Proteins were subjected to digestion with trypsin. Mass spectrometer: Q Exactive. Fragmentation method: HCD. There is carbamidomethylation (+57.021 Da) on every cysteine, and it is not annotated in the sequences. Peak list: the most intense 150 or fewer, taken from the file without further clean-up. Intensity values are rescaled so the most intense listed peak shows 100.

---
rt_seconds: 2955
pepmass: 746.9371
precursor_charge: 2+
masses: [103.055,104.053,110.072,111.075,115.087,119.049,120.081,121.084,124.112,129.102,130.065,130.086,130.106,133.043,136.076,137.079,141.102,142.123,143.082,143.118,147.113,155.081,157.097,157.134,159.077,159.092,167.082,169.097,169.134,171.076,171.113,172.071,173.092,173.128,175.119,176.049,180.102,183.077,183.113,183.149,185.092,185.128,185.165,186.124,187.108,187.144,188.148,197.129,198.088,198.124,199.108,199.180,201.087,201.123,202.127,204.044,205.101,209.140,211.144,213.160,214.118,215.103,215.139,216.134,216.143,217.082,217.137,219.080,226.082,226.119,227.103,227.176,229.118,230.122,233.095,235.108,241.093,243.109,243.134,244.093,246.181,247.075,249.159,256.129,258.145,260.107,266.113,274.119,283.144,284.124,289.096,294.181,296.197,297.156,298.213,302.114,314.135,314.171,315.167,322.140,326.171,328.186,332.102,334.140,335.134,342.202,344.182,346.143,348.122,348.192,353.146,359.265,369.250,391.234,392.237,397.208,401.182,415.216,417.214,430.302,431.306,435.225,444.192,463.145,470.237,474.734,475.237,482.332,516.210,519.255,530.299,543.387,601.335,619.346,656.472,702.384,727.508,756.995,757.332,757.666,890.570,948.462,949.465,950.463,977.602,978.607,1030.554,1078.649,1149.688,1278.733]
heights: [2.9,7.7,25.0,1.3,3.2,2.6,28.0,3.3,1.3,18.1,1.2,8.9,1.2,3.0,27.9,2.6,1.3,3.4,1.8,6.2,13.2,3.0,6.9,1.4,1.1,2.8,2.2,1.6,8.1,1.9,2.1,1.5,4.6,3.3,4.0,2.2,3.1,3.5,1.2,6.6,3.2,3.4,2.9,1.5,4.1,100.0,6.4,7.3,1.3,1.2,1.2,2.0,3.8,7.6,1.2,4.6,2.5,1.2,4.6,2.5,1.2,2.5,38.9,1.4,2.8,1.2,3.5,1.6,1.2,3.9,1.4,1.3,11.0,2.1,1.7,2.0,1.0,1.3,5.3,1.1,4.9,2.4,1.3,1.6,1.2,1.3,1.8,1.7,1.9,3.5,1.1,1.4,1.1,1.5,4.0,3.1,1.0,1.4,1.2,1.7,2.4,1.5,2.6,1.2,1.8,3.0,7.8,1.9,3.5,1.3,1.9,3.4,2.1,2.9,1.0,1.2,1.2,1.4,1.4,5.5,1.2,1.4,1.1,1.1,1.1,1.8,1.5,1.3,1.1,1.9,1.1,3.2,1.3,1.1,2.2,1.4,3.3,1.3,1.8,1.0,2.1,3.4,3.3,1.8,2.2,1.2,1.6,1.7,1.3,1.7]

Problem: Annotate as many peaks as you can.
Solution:
- 147.113: y(1) +K
- 246.181: y(2) +V
- 359.265: y(3) +L
- 430.302: y(4) +A
- 543.387: y(5) +L
- 656.472: y(6) +L
- 727.508: y(7) +A
- 890.570: y(8) +Y
- 977.602: y(9) +S
- 1078.649: y(10) +T
- 1149.688: y(11) +A
- 1278.733: y(12) +E
- 215.139: b(2) +TL
- 344.182: b(3) +E
- 415.216: b(4) +A
- 129.102: y(1)-18
- 130.086: y(1)-17
- 197.129: b(2)-18
- 326.171: b(3)-18
- 397.208: b(4)-18
- 187.144: a(2)
- 155.081: AT-18 internal
- 157.134: AL-28 internal
- 173.092: AT internal
- 183.077: EA-18 internal
- 185.128: AL internal
- 185.165: LV-28 internal
- 199.180: LL-28 internal
- 201.087: EA internal
- 213.160: LV internal
- 227.176: LL internal
- 235.108: YA internal
- 243.134: LE internal
- 298.213: ALL internal
- 314.171: LEA internal
- 322.140: SYA internal
- 348.192: YAL internal
- 369.250: ALLA internal
- 435.225: SYAL internal
- 136.076: immonium Y
- 130.106: y(1)-18 13C
- 137.079: immonium Y 13C
- 188.148: a(2) 13C
- 216.143: b(2) 13C
- 431.306: y(4) 13C
- 978.607: y(9) 13C

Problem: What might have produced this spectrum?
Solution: TLEATSYALLALVK (prob. 99%)

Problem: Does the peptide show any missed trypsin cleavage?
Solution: The peptide contains none.

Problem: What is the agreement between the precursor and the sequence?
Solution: Calculated m/z 746.9347 implies an error of +3.2 ppm.

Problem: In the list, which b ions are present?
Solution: b2, b3 and b4.

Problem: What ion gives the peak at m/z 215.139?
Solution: For m/z 215.139, the assignment is b(2): the first 2 residues (TL), charge 1+.